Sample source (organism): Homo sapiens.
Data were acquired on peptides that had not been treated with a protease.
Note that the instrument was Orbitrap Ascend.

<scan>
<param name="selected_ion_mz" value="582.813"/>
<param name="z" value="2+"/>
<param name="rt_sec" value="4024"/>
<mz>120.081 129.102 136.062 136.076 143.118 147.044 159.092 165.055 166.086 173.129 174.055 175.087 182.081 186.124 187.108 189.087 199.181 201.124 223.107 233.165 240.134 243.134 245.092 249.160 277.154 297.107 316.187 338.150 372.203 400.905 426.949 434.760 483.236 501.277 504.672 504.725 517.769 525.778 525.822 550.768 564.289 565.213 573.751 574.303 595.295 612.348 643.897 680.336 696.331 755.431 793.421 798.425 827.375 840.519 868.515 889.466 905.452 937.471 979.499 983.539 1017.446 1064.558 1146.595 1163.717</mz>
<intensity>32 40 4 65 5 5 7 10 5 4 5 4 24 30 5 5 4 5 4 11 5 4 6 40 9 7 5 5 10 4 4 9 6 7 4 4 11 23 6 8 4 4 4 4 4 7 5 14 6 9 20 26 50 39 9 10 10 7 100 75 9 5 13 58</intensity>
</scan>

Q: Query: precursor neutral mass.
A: That works out to 1163.611 Da: (m/z − 1.00728) × 2.

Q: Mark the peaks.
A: 182.081 y1+ +Y; 297.107 y2+ +D; 680.336 y5+ +RNI; 793.421 y6+ +L; 979.499 y7+ +W; 186.124 b2+ +GK; 372.203 b3+ +W; 755.431 b6+ +LRN; 868.515 b7+ +I; 434.760 b7++; 983.539 b8+ +D; 840.519 a7+; 574.303 p-NH3++; 136.076 Imm-Y; 159.092 Imm-W

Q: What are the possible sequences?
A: GKWLRNIDY - 0.99

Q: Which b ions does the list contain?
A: b2, b3, b6, b7 and b8.

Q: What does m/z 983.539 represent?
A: Assignment for m/z 983.539: b8+, i.e. the first 8 residues (GKWLRNID), charge 1+.